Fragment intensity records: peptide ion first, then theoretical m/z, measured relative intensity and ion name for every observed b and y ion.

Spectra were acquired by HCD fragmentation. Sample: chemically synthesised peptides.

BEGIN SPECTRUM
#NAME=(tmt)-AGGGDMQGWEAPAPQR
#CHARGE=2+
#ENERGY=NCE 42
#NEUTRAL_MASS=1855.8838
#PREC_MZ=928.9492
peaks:
    175.119	489 <y1>
    301.207	394 <b1>
    303.178	21 <y2>
    358.229	160 <b2>
    400.230	298 <y3>
    415.250	128 <b3>
    471.267	64 <y4>
    472.272	106 <b4>
    568.320	362 <y5>
    587.299	1000 <b5>
    639.357	627 <y6>
    718.339	202 <b6>
    768.400	74 <y7>
    846.398	255 <b7>
    903.419	372 <b8>
    954.479	32 <y8>
    1011.501	74 <y9>
    1089.499	106 <b9>
    1139.559	43 <y10>
    1218.541	106 <b10>
    1270.600	223 <y11>
    1289.578	43 <b11>
    1556.691	32 <y15>
END SPECTRUM

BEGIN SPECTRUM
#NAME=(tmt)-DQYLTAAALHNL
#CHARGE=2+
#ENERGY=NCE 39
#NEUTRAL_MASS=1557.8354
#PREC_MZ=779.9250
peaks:
    246.145	140 <y2>
    345.197	450 <b1>
    383.204	380 <y3>
    473.256	470 <b2>
    496.288	40 <y4>
    636.319	870 <b3>
    749.403	640 <b4>
    850.451	620 <b5>
    921.488	770 <b6>
    992.525	1000 <b7>
    1063.562	950 <b8>
    1176.646	210 <b9>
END SPECTRUM

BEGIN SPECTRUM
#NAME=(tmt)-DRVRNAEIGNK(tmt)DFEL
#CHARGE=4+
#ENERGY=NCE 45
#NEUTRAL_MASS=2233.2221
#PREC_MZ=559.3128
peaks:
    132.102	680 <y1>
    251.153	110 <b2^2>
    252.827	40 <b4^3>
    261.145	20 <y2>
    290.842	160 <b5^3>
    314.521	120 <b6^3>
    345.197	440 <b1>
    357.535	1000 <b7^3>
    378.738	150 <b4^2>
    395.230	80 <b8^3>
    414.237	210 <b9^3>
    435.759	130 <b5^2>
    452.251	240 <b10^3>
    471.278	110 <b6^2>
    501.298	50 <b2>
    535.799	480 <b7^2>
    571.337	120 <b11^3>
    592.341	70 <b8^2>
    600.367	30 <b3>
    609.679	560 <b12^3>
    620.852	170 <b9^2>
    647.348	20 <y9^2>
    658.702	20 <b13^3>
    677.873	130 <b10^2>
    817.939	20 <y12^2>
    1354.739	30 <b10>
END SPECTRUM

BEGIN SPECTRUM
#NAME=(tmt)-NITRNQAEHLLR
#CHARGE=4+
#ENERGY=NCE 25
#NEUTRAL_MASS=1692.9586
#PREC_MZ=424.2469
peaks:
    175.119	118 <y1>
    269.677	294 <y4^2>
    288.203	265 <y2>
    344.213	59 <b1>
    401.287	529 <y3>
    414.748	59 <b5^2>
    431.900	323 <b9^3>
    457.297	59 <b2>
    469.595	29 <b10^3>
    478.777	265 <b6^2>
    514.296	294 <b7^2>
    538.346	265 <y4>
    578.817	1000 <b8^2>
    647.347	235 <b9^2>
    667.389	59 <y5>
END SPECTRUM

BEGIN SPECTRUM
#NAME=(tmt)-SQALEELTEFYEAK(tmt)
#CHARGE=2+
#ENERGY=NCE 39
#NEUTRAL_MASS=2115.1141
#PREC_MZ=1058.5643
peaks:
    317.202	490 <b1>
    376.276	770 <y1>
    445.261	840 <b2>
    447.313	960 <y2>
    516.298	1000 <b3>
    576.355	420 <y3>
    629.382	680 <b4>
    739.419	380 <y4>
    758.425	710 <b5>
    886.487	370 <y5>
    887.467	930 <b6>
    1000.551	370 <b7>
    1015.530	170 <y6>
    1101.599	180 <b8>
    1116.578	220 <y7>
    1229.661	160 <y8>
    1230.641	330 <b9>
    1358.704	120 <y9>
    1377.710	140 <b10>
    1487.747	100 <y10>
    1600.831	50 <y11>
    1669.816	40 <b12>
    1671.868	40 <y12>
END SPECTRUM

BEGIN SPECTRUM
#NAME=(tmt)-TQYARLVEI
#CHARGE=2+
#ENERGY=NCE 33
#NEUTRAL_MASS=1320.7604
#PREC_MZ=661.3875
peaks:
    261.145	40 <y2>
    331.218	240 <b1>
    425.243	420 <b5^2>
    459.276	220 <b2>
    481.785	130 <b6^2>
    531.319	480 <b7^2>
    595.840	1000 <b8^2>
    622.340	210 <b3>
    629.398	120 <y5>
    693.377	110 <b4>
    700.435	60 <y6>
    863.499	90 <y7>
    991.557	150 <y8>
END SPECTRUM

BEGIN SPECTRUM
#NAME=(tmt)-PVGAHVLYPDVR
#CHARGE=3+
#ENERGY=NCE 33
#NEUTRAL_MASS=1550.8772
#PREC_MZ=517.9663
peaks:
    175.119	50 <y1>
    243.637	10 <y4^2>
    274.187	690 <y2>
    346.208	1000 <b5^2>
    389.214	10 <y3>
    395.742	410 <b6^2>
    452.284	160 <b7^2>
    483.313	30 <b3>
    486.267	80 <y4>
    533.816	30 <b8^2>
    554.350	220 <b4>
    639.856	20 <b10^2>
    649.330	70 <y5>
    691.409	60 <b5>
    762.414	120 <y6>
    790.477	10 <b6>
    861.483	40 <y7>
END SPECTRUM